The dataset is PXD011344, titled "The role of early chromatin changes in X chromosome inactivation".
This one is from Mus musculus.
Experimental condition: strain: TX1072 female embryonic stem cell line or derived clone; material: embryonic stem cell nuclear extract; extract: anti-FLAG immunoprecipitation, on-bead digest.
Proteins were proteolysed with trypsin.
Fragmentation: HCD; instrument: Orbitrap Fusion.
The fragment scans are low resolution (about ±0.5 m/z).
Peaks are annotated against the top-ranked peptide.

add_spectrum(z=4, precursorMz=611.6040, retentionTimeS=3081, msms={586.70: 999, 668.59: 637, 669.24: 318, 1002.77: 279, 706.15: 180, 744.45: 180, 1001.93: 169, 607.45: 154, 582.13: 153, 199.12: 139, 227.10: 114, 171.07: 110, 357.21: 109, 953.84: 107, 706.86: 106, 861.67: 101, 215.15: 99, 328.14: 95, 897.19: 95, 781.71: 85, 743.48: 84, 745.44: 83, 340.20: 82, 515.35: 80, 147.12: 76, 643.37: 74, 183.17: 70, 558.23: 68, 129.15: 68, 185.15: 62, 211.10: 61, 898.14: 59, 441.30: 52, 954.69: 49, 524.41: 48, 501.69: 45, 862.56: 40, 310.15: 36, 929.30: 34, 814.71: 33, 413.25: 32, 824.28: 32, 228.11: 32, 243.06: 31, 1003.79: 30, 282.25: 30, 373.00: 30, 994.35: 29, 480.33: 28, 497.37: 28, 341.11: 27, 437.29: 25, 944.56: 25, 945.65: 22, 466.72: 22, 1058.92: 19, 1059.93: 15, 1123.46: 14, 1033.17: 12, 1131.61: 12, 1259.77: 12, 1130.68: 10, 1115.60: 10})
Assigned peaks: 147.12 y1 +K | 357.21 y3 +PL | 515.35 y5 +GT | 643.37 y6 +Q | 744.45 y7 +T | 944.56 y9 +SI | 1130.68 y11 +EG | 861.67 y16^2 | 897.19 y17^2 +A | 953.84 y18^2 +L | 1001.93 y19^2 +P | 668.59 y19^3 | 706.15 y20^3 +L | 781.71 y22^3 +PE | 199.12 b2 +TP | 328.14 b3 +E | 129.15 y1-H2O | 340.20 y3-NH3 | 497.37 y5-H2O | 310.15 b3-H2O | 171.07 a2 | 413.25 a4 | 607.45 p-H2O^4 | 745.44 y7 M+1
Ranked matches: {"TPELPLAPRPLKEGSITQGTPLK": "very high"}
Modified residues: none; Molecular formula: C110H187N29O33; Monoisotopic mass: 2442.3846 Da; Precursor mass error: +0.9 ppm; Bonds covered: 14 of 22; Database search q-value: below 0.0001; From protein: Nuclear receptor corepressor 2 (Ncor2, Q9WU42); Neutral mass: 2442.387 Da